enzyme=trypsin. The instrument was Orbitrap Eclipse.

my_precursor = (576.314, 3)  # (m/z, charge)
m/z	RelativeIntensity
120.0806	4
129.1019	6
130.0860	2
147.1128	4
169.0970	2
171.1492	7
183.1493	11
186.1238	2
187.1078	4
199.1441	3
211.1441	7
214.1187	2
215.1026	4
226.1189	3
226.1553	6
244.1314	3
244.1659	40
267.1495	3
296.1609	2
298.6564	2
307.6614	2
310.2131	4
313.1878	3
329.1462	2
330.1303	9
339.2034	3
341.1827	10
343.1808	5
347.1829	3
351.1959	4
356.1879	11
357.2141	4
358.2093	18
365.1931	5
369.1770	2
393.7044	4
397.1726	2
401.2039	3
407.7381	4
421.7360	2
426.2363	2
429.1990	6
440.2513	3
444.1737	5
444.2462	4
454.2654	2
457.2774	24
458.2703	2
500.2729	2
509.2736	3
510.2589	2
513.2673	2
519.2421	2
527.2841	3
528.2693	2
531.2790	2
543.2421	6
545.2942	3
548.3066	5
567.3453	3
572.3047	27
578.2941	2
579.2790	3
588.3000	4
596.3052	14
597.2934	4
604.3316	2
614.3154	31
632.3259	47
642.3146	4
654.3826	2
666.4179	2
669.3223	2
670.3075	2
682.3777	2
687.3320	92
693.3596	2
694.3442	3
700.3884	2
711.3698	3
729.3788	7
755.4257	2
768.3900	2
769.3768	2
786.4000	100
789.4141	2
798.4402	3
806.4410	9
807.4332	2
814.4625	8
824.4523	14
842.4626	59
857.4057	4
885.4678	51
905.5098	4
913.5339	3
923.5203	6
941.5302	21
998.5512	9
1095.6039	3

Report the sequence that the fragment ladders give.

The neutral mass of the precursor (m/z 576.314, 3+) is 1725.920 Da.

Series: y; read from: C-terminus; start: water plus a proton (19.018):
y1 147.1128: +128.0950 = K
y2 244.1659: +97.0531 = P
y3 358.2093: +114.0434 = N
y4 457.2774: +99.0681 = V
y5 572.3047: +115.0273 = D
y6 687.3320: +115.0273 = D
y7 786.4000: +99.0680 = V
y8 885.4678: +99.0678 = V
y9 998.5512: +113.0834 = L/I
y10 1095.6039: +97.0527 = P
Between the last y ion and the whole peptide (MH+): 631.32 = residues not identified by this step

From the N-terminus, the b series, with one proton (1.007) as its origin:
b2 244.1314: +243.1241 = perhaps D + K, or R + S (order unknown)
b3 357.2141: +113.0827 = L/I
b4 444.2462: +87.0321 = S
b5 531.2790: +87.0328 = S
b6 632.3259: +101.0469 = T
b7 729.3788: +97.0529 = P
b8 842.4626: +113.0838 = L/I
b9 941.5302: +99.0676 = V

Combined: <gap 243.1241>LSSTPLVVDDVNPK. These steps give only the mass of each gap. I and L are not distinguished.

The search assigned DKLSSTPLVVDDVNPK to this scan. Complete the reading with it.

243.1241 Da is DK, whose residues add up to 243.122.
Its calculated mass is 1725.915 Da, and the precursor gives 1725.920.

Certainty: 99%
Peak assignments: 147.1128 = y1; 244.1659 = y2; 358.2093 = y3; 457.2774 = y4; 572.3047 = y5; 687.3320 = y6; 786.4000 = y7; 393.7044 = y7^2; 885.4678 = y8; 998.5512 = y9; 1095.6039 = y10; 548.3066 = y10^2; 244.1314 = b2; 357.2141 = b3; 444.2462 = b4; 531.2790 = b5; 632.3259 = b6; 729.3788 = b7; 365.1931 = b7^2; 842.4626 = b8; 421.7360 = b8^2; 941.5302 = b9; 129.1019 = y1-H2O; 130.0860 = y1-NH3; 226.1553 = y2-H2O; 341.1827 = y3-NH3; 440.2513 = y4-NH3; 669.3223 = y6-H2O; 670.3075 = y6-NH3; 768.3900 = y7-H2O; 769.3768 = y7-NH3; 226.1189 = b2-H2O; 339.2034 = b3-H2O; 426.2363 = b4-H2O; 513.2673 = b5-H2O; 614.3154 = b6-H2O; 307.6614 = b6-H2O^2; 711.3698 = b7-H2O; 356.1879 = b7-H2O^2; 824.4523 = b8-H2O; 923.5203 = b9-H2O; 604.3316 = a6; 814.4625 = a8; 913.5339 = a9; 171.1492 = internal VV-CO; 183.1493 = internal PL-CO; 186.1238 = internal VN-CO; 187.1078 = internal VD-CO; 199.1441 = internal VV; 211.1441 = internal PL; 214.1187 = internal VN; 215.1026 = internal VD; 310.2131 = internal PLV; 329.1462 = internal DVN; 330.1303 = internal VDD; 429.1990 = internal VVDD; 444.1737 = internal DDVN